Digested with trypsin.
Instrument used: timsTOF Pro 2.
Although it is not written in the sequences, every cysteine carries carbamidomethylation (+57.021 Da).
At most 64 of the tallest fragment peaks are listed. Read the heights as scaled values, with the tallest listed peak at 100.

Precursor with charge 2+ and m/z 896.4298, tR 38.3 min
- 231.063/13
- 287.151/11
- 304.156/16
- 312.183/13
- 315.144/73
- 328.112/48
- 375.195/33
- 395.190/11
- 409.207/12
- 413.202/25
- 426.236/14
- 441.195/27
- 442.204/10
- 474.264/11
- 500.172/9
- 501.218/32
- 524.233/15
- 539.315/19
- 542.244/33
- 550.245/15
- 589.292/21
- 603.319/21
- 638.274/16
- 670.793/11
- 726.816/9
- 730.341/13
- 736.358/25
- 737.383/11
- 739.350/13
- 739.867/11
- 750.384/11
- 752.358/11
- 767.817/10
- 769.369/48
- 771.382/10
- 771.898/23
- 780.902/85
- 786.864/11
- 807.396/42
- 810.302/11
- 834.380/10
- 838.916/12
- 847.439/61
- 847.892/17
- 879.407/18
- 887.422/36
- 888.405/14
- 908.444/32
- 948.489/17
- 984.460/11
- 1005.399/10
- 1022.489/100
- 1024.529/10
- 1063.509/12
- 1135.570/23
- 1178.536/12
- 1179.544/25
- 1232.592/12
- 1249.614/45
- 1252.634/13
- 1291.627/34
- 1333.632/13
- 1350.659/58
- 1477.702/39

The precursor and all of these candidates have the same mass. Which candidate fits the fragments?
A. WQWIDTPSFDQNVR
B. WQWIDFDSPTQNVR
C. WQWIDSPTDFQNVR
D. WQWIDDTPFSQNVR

Answer: D
Count the b and y ions that match: 7 for A, 7 for B, 7 for C and 11 for D.

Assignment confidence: 98%
Peaks accounted for: 603.319 is y5+, 750.384 is y6+ +F, 847.439 is y7+ +P, 948.489 is y8+ +T, 1063.509 is y9+ +D, 1178.536 is y10+ +D, 1291.627 is y11+ +I, 1477.702 is y12+ +W, 739.350 is y12++, 315.144 is b2+ +WQ, 501.218 is b3+ +W, 730.341 is y12-H2O++, 287.151 is a2+, 887.422 is parent-H2O++
Likely also present: DDPLTNLNTAFDVAER, 2+, precursor 895.93. Ions: 328.112 is b3+, 375.195 is y3+, 441.195 is b4+, 474.264 is y4+, 542.244 is b5+, 589.292 is y5+, 736.358 is y6+, 769.369 is b7+, 807.396 is y7+, 908.444 is y8+, 984.460 is b9+, 1022.489 is y9+, 1135.570 is y10+, 1249.614 is y11+, 1350.659 is y12+